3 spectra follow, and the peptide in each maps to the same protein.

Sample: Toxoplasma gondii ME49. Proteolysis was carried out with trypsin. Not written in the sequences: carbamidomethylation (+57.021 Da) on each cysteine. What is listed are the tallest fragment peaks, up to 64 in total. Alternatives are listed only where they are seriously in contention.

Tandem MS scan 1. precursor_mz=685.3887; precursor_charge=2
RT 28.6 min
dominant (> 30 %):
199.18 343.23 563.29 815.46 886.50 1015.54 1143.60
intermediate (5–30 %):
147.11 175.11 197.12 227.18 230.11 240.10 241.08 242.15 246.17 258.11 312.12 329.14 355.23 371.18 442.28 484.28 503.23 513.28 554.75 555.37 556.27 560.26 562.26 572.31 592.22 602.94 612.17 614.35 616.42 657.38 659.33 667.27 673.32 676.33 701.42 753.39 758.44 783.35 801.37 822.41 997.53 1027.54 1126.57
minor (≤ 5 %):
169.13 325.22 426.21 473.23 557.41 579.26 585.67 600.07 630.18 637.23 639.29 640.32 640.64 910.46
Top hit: IIQEAGGSTAVPVK (99%)
Fragment matches: 343.23 y3; 563.29 y12-H2O++; 815.46 y9; 1015.54 y11; 199.18 a2; 886.50 y10; 1143.60 y12; 355.23 b3; 227.18 b2; 1126.57 y12-NH3; 758.44 y8; 147.11 y1; 242.15 internal IQ; 484.28 b4; 329.14 internal QEA; 1027.54 b11; 701.42 y7; 997.53 y11-H2O; 325.22 y3-H2O; 910.46 b10-H2O

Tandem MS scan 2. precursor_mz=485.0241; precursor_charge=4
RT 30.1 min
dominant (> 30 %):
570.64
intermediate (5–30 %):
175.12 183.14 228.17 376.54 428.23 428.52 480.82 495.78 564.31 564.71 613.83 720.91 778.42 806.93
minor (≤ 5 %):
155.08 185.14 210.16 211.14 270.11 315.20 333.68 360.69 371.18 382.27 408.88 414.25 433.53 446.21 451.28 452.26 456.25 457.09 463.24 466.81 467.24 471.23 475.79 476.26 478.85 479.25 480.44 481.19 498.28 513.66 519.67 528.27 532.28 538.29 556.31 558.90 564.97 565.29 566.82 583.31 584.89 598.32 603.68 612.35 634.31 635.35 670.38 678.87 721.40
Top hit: KVPGDTIVHVYVNPSRR (99%)
Fragment matches: 570.64 y15+++; 806.93 y14++; 564.31 y9++; 778.42 y13++; 228.17 b2; 495.78 y8++; 720.91 y12++; 376.54 y9+++; 175.12 y1; 155.08 internal PG; 670.38 y11++; 211.14 b2-NH3; 538.29 y14+++; 583.31 internal PGDTIV; 598.32 b6; 498.28 y4-NH3; 210.16 b2-H2O

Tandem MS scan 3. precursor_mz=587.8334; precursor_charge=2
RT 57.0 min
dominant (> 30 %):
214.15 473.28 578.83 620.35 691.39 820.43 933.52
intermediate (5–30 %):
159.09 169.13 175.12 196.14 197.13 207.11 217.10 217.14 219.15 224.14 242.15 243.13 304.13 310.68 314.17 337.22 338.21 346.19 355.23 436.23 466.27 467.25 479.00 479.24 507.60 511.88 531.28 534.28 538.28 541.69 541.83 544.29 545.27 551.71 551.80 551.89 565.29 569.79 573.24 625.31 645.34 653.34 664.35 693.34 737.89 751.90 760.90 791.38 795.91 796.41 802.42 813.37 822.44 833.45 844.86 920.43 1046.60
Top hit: QLLEAFGQLR (99%)
Fragment matches: 933.52 y8; 578.83 precursor-H2O++; 691.39 y6; 820.43 y7; 214.15 a2; 473.28 y4; 620.35 y5; 224.14 b2-H2O; 242.15 b2; 243.13 internal LE; 338.21 b3-NH3; 175.12 y1; 355.23 b3; 467.25 b4-NH3; 310.68 y5++; 538.28 b5-NH3; 314.17 internal LEA; 1046.60 y9; 802.42 y7-H2O; 466.27 b4-H2O; 337.22 b3-H2O

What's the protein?
RNA recognition motif-containing protein (TGME49_291950, S8GI31).

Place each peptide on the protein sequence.
KVPGDTIVHVYVNPSRR (219-235), QLLEAFGQLR (347-356), IIQEAGGSTAVPVK (553-566).

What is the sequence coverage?
41 of 725 residues; coverage 6%.